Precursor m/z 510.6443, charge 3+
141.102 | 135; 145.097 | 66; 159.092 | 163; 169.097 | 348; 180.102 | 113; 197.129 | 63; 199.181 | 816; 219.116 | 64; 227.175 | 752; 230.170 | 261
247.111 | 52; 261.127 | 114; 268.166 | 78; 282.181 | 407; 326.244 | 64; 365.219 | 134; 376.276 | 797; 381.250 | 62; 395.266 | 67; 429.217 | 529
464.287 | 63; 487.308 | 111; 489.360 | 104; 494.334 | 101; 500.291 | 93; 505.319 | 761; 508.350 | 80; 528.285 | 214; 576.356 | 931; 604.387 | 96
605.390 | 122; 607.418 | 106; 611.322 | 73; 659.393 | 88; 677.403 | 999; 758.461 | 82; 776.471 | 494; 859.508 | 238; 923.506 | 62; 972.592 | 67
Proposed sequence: ILVPALM(+15.99)VTAEK(+229.16), 99%
Modifications: oxidation on M7 and a TMT 6/10/11-plex tag on K12; Calculated mass: 1528.9101 Da; Explained intensity: 88%; Bond coverage: 9 of 11; Protein: Bifunctional epoxide hydrolase 2 (Ephx2, P34914); Location: 483-494; Measured neutral mass: 1528.911 Da; Stretches of unproven order: P4-A5
Fragment annotation: [(677.403, "y4+"), (576.356, "y3+"), (199.181, "a2+"), (376.276, "y1+"), (505.319, "y2+"), (227.175, "b2+"), (429.217, "internal-PALM(+15.99)"), (776.471, "y5+"), (282.181, "internal-PAL"), (169.097, "internal-PA"), (230.170, "cleaved tag"), (859.508, "y6-CH4SO+"), (528.285, "internal-PALM(+15.99)V"), (141.102, "internal-PA-CO"), (261.127, "internal-LM(+15.99)"), (487.308, "y2-H2O+"), (607.418, "b6+"), (494.334, "b5+"), (659.393, "y4-H2O+"), (758.461, "y5-H2O+"), (268.166, "internal-VPA"), (972.592, "y7-CH4SO+"), (326.244, "b3+"), (219.116, "internal-M(+15.99)V-CO"), (197.129, "internal-VP"), (381.250, "internal-LVPA"), (923.506, "y6+"), (247.111, "internal-M(+15.99)V")]

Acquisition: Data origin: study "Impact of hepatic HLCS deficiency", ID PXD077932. Species of origin: Mus musculus. The sample: run type: fraction series; material: liver; genotype: Hlcs floxed; time: 24 h fasted; tmt mix: eGFP-injected control and iCre-injected Hlcs liver knockout; fraction: 7. The enzyme used for digestion was trypsin. How were the spectra acquired? On Orbitrap Fusion Lumos, using HCD.